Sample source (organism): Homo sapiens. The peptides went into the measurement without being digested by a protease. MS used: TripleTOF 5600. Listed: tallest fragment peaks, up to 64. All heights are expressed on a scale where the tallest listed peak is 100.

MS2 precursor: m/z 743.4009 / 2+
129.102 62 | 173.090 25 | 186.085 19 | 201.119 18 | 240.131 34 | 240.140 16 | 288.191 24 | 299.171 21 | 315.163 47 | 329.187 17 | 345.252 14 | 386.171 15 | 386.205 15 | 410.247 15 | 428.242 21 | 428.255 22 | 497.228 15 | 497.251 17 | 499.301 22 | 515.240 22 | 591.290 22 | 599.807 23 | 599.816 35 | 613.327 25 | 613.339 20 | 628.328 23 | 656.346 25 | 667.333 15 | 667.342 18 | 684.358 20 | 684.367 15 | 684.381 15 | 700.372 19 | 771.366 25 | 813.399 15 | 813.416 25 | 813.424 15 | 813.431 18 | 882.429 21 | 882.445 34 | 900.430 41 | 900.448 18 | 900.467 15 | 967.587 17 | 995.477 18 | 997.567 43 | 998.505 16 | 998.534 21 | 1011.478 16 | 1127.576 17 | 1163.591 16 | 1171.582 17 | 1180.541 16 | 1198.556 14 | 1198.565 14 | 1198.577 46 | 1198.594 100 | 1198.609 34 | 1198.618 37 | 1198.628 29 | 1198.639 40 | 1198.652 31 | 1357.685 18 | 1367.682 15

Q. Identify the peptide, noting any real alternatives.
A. {"AEKVANAESLNAIGV": "99%"}

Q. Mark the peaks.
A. 173.090 = a2, 288.191 = y3, 299.171 = LNA internal, 329.187 = b3, 386.171 = ANAE internal, 386.205 = SLNA internal, 410.247 = b4-H2O, 428.255 = b4, 591.290 = b12-NH3^2, 599.807 = b12^2, 613.327 = b6, 656.346 = b13^2, 667.342 = b7-NH3, 684.367 = b7, 813.416 = b8, 882.429 = b9-H2O, 900.448 = b9, 1127.576 = b11, 1198.609 = b12

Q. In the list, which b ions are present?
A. b3, b4, b6, b7, b8, b9, b11, b12 and b13.

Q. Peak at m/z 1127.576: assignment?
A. The ion observed at m/z 1127.576 is b11. It represents the first 11 residues (AEKVANAESLN), charge 1+.

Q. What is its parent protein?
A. Transferrin receptor protein 1 (TFRC, P02786), residues 265 to 279.